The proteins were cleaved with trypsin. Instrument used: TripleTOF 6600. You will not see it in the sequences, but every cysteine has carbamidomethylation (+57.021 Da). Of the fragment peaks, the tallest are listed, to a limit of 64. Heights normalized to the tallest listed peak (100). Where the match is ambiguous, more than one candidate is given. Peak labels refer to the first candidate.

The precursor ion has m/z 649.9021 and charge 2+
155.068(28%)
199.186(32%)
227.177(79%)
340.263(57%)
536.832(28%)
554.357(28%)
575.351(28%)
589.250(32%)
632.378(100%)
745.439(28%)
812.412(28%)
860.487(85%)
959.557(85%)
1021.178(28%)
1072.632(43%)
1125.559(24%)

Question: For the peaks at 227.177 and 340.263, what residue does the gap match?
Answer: Between the peaks lies a gap of 113.086, matching leucine or isoleucine (L/I), for which the residue mass is 113.084.

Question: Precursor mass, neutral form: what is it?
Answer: That works out to 1297.790 Da: (m/z − 1.00728) × 2.

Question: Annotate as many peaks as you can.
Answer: y5 575.351; y6 +G 632.378; y8 +DL 860.487; y9 +V 959.557; y10 +L 1072.632; y10^2 536.832; b2 +LL 227.177; b3 +L 340.263; b5 +VD 554.357

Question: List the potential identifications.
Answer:
1. LLLVDLGSLTVR	0.99

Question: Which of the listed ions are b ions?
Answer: b2, b3 and b5.

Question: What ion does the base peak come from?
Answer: That's y6 at m/z 632.378, in other words the last 6 residues (GSLTVR), charge 1+.

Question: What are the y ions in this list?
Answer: y5, y6, y8, y9 and y10.